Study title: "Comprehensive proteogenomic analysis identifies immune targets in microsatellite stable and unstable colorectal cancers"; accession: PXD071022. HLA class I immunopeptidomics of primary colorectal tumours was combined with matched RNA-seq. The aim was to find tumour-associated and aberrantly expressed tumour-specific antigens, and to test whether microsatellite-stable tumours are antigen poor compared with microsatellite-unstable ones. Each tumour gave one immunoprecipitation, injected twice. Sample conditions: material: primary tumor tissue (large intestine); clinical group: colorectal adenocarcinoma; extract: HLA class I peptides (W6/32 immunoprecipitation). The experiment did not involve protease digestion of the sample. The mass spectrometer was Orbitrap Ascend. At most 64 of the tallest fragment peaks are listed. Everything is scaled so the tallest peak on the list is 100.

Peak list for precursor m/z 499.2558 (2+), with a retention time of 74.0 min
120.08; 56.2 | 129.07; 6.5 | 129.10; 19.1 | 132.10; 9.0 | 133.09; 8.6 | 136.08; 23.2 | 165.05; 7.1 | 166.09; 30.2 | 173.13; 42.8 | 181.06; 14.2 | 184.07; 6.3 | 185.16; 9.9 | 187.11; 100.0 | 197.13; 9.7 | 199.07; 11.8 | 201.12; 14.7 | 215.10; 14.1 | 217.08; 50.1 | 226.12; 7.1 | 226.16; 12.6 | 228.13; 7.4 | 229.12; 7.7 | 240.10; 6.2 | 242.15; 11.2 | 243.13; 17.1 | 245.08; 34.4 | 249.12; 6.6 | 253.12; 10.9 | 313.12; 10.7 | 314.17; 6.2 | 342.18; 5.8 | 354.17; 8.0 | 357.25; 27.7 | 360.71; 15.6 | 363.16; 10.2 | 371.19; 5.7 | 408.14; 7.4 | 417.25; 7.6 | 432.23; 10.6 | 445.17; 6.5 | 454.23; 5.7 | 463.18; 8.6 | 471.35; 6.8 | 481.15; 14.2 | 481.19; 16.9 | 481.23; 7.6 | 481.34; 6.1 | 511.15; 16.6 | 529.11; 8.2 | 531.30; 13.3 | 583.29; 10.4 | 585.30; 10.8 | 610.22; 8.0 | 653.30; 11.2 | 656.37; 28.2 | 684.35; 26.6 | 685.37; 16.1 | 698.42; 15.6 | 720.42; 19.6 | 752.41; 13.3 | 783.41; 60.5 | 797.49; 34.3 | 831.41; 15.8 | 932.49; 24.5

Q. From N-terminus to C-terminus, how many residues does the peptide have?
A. It contains 9 residues.

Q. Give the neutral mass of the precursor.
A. With 1.00728 as the proton mass, (m/z − 1.00728) × 2 = 996.497 Da.

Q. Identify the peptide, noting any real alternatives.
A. DVVTKCVSF
Confidence: confident, 98%

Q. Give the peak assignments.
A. 166.09 = y1; 253.12 = y2; 583.29 = y5; 783.41 = y7; 215.10 = b2; 314.17 = b3; 187.11 = a2; 432.23 = internal VTKC; 120.08 = Imm-F

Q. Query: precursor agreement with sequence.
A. Calc. m/z 499.2548, error +2.0 ppm.